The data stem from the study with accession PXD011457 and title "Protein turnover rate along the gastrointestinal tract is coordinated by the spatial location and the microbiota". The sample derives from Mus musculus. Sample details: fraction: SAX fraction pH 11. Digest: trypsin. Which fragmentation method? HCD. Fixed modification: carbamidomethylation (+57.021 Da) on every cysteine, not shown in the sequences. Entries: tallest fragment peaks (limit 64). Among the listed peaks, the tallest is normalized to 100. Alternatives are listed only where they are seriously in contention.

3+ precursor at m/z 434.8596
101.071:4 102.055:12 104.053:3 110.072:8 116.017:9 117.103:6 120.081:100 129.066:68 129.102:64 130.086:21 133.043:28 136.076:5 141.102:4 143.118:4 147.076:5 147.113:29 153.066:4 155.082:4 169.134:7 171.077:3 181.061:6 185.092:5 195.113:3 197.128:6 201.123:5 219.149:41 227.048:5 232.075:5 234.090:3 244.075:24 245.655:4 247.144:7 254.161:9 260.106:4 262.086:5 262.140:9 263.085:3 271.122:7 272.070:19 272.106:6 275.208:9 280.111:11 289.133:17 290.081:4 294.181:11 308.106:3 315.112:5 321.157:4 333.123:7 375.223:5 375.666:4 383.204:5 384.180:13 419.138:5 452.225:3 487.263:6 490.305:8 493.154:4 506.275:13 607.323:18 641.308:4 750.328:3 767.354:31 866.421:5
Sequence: ECFVCTACKK, almost certain
Modified residues: only the fixed ones
Molecular formula: C53H87N15O17S3
Calculated monoisotopic mass: 1301.5567 Da
Precursor mass error: +0.2 ppm
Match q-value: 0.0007
Assigned peaks: a1 at 102.055; imm. F at 120.081; y1-H2O at 129.102; y1-NH3 at 130.086; imm. C(cam) at 133.043; y1 at 147.113; a2 at 262.086; b2-H2O at 272.070; y2 at 275.208; b2 at 290.081; int CTA-H2O at 315.112; int CTA at 333.123; y6-NH3 2+ at 375.666; y6 2+ at 384.180; b3-H2O at 419.138; int CTAC at 493.154; y4 at 506.275; y5 at 607.323; y6-NH3 at 750.328; y6 at 767.354; y7 at 866.421